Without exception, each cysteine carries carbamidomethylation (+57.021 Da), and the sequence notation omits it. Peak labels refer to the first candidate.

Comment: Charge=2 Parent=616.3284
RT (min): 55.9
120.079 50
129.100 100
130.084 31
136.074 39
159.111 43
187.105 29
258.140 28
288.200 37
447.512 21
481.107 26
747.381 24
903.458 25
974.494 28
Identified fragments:
m/z 159.111: a2
m/z 187.105: b2
m/z 258.140: b3
m/z 288.200: y2
m/z 747.381: y6
m/z 903.458: y8
m/z 974.494: y9
Top hit: SVAAGVNVMDLR
Certainty: probable
Modifications: none | Bonds covered: 5 of 11 | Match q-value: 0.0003 | Observed mass: 1230.642 Da | Residues whose order the peaks leave open: S1-V2, G5-V6, N7-D10, L11-R12

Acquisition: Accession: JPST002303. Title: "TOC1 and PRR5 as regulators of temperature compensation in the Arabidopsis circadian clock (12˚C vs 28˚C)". The biological source of the sample is Arabidopsis thaliana. The study asks how the Arabidopsis circadian clock keeps a period near 24 h across ambient temperatures, focusing on the clock proteins TOC1 and PRR5 and their temperature-dependent degradation by the E3 ligase LKP2. These proteomics runs compare plants at 12 °C and 28 °C. The protease here was trypsin. Acquisition details: instrument Orbitrap Exploris 480, fragmentation HCD.